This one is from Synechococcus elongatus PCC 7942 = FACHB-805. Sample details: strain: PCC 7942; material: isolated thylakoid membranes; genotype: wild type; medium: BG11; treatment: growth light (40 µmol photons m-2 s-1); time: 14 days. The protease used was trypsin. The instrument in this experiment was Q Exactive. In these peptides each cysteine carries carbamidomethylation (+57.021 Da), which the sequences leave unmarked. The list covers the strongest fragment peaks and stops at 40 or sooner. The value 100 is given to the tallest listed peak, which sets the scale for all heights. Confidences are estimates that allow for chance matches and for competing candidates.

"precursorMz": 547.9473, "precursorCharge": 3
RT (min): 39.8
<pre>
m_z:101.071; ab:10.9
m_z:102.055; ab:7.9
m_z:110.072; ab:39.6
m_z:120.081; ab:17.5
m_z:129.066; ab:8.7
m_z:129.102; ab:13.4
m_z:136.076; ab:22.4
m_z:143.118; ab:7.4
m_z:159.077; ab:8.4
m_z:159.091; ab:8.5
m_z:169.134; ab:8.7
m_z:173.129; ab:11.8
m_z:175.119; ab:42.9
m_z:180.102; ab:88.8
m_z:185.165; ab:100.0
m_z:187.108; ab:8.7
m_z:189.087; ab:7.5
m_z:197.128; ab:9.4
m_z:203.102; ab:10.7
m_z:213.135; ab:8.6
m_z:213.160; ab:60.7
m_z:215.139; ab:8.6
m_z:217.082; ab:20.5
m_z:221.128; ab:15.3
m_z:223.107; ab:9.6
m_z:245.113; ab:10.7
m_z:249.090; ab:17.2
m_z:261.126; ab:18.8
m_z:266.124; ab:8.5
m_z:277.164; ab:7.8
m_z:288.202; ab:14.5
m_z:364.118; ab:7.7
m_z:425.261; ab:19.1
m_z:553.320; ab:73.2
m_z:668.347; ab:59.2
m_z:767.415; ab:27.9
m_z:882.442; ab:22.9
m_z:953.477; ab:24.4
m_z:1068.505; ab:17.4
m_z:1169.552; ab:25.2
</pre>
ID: IVIM(+15.99)TDADVDGAHIR
Probability correct: 99%
Modified residues: oxidation on M4
Calculated monoisotopic mass: 1640.8192 Da
Mass error: +0.5 ppm
Share of listed intensity explained: 71%
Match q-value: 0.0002
Species: Synechococcus elongatus
Measured neutral mass: 1640.820 Da
Residues the ladder does not order: I1-V2, I3-M4, G11-A12
Ions assigned: internal GA-CO (101.071); Imm-H (110.072); internal GA (129.066); y1 (175.119); a2 (185.165); internal TD-CO (189.087); y3^2 (213.135); b2 (213.160); internal TD (217.082); internal M(+15.99)T (249.090); internal IM(+15.99) (261.126); internal GAH (266.124); y5^2 (277.164); y2 (288.202); internal M(+15.99)TD (364.118); y3 (425.261); y5 (553.320); y6 (668.347); y7 (767.415); y8 (882.442); y9 (953.477); y10 (1068.505); y11 (1169.552)